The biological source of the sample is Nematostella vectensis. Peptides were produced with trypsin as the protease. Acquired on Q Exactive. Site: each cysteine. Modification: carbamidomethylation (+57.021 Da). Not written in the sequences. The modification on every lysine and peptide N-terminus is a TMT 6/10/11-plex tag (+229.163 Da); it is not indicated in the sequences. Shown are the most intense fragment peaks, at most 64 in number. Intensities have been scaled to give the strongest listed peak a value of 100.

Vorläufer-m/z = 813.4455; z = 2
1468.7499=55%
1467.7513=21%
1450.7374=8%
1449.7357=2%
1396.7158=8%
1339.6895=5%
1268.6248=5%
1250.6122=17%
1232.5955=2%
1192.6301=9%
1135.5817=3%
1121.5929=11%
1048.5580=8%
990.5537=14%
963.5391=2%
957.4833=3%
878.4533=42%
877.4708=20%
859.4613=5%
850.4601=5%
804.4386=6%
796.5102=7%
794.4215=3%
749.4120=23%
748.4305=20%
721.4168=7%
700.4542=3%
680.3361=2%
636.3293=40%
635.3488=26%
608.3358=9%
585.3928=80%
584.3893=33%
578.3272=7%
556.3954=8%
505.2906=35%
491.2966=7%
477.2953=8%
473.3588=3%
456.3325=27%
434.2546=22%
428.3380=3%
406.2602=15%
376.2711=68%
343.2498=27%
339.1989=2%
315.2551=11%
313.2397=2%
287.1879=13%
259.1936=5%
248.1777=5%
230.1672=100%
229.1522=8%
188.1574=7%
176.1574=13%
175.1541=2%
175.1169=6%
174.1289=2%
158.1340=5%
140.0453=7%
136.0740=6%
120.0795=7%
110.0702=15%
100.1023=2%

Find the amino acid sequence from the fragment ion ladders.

With m/z 813.4455 and charge 2+, the precursor has a neutral mass of 1624.876 Da.

The y-ion series, read from the C-terminus, with a start of 19.018 (water plus a proton):
y1 376.2711: +357.2533 = K(+229.16)
y2 491.2966: +115.0255 = D
y3 578.3272: +87.0306 = S
y4 635.3488: +57.0216 = G
y5 748.4305: +113.0817 = L/I
y6 877.4708: +129.0403 = E
y7 990.5537: +113.0829 = L/I
y8 1121.5929: +131.0392 = M
y9 1192.6301: +71.0372 = A
y10 1339.6895: +147.0594 = F
How far from the last y ion to MH+? 286.19 = G with the terminal +229.16

b ladder, starting at 1.007 for a proton, read from the N-terminus:
b1 287.1879: +286.1806 = G with the terminal +229.16
b2 434.2546: +147.0667 = F
b3 505.2906: +71.0360 = A
b4 636.3293: +131.0387 = M
b5 749.4120: +113.0827 = L/I
b6 878.4533: +129.0413 = E
b8 1048.5580: +170.1047 = a gap that could be A + V, or G + L/I
b9 1135.5817: +87.0237 = S
b10 1250.6122: +115.0305 = D
Final b -> MH+ less water: 357.26 = K(+229.16)

The matching sequence is GFAMIELGSDK, which has a calculated mass of 1624.890 Da. Note that the steps do not separate L from I.

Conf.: confident
Assignments: [(120.0795, "Imm-F"), (230.1672, "intact tag"), (259.1936, "a1"), (287.1879, "b1"), (376.2711, "y1"), (406.2602, "a2"), (434.2546, "b2"), (477.2953, "a3"), (491.2966, "y2"), (505.2906, "b3"), (578.3272, "y3"), (608.3358, "a4"), (635.3488, "y4"), (636.3293, "b4"), (721.4168, "a5"), (748.4305, "y5"), (749.4120, "b5"), (804.4386, "precursor-H2O++"), (850.4601, "a6"), (859.4613, "y6-H2O"), (877.4708, "y6"), (878.4533, "b6"), (990.5537, "y7"), (1048.5580, "b8"), (1121.5929, "y8"), (1135.5817, "b9"), (1192.6301, "y9"), (1232.5955, "b10-H2O"), (1250.6122, "b10"), (1339.6895, "y10")]